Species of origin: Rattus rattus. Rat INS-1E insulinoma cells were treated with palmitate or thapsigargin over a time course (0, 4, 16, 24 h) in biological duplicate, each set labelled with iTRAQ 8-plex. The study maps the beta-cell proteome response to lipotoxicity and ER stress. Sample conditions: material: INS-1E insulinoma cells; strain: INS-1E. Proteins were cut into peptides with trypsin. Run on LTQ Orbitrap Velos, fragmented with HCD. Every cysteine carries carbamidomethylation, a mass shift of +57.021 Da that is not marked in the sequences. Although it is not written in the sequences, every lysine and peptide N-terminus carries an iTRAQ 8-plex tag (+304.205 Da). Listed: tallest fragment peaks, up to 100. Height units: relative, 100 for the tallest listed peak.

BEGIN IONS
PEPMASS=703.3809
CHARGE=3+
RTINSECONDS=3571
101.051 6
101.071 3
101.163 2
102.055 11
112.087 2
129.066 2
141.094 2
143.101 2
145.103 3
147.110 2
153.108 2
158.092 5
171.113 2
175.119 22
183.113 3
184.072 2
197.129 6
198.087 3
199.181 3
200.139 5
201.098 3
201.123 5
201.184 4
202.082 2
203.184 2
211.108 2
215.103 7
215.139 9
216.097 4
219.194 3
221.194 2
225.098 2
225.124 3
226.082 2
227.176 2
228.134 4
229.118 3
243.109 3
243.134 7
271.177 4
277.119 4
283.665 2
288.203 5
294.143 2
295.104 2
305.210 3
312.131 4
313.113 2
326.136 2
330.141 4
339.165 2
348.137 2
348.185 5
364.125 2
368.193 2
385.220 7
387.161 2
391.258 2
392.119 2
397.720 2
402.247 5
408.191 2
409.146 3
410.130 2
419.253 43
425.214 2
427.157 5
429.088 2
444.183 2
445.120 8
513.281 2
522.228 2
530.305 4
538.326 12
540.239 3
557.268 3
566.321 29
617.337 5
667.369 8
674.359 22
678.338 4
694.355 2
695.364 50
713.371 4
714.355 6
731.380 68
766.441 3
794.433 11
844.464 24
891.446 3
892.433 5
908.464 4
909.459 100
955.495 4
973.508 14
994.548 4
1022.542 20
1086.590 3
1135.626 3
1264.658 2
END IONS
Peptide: NFEVDLLEIGGSQNLR, 0.99
Monoisotopic mass: 2107.1216 Da
Share of listed intensity explained: 84%
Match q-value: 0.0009
Source protein: ADP-ribosylation factor like GTPase 10 (Arl10, A0A8I6AS90)
Measured neutral mass: 2107.121 Da
Residues the ladder does not order: none
Ion assignments: 101.071 -> imm(Q), 102.055 -> imm(E), 112.087 -> imm(R-NH3), 158.092 -> y1-NH3, 171.113 -> int. IG, 175.119 -> y1, 184.072 -> int. GGS-H2O, 198.087 -> int. SQ-H2O, 199.181 -> int. LL-CO, 200.139 -> int. NL-CO, 201.123 -> int. EV-CO, 202.082 -> int. GGS, 211.108 -> int. EV-H2O, 215.103 -> int. VD, 215.139 -> int. LE-CO, 216.097 -> int. SQ, 225.124 -> int. LE-H2O, 227.176 -> int. LL, 228.134 -> int. NL, 229.118 -> int. EV, 243.109 -> int. QN, 243.134 -> int. LE, 271.177 -> y2-NH3, 277.119 -> int. FE, 288.203 -> y2, 305.210 -> tag ion, 312.131 -> int. SQN-H2O, 330.141 -> int. SQN, 385.220 -> y3-NH3, 387.161 -> int. GSQN, 391.258 -> a1, 402.247 -> y3, 419.253 -> b1, 513.281 -> y4-NH3, 530.305 -> y4, 538.326 -> a2, 566.321 -> b2, 617.337 -> y5, 667.369 -> a3, 674.359 -> y6, 678.338 -> b3-NH3, 695.364 -> b3, 713.371 -> y7-H2O, 714.355 -> y7-NH3, 731.380 -> y7, 766.441 -> a4, 794.433 -> b4, 844.464 -> y8, 891.446 -> b5-H2O, 892.433 -> b5-NH3, 909.459 -> b5, 955.495 -> y9-H2O, 973.508 -> y9, 994.548 -> a6, 1022.542 -> b6, 1086.590 -> y10, 1135.626 -> b7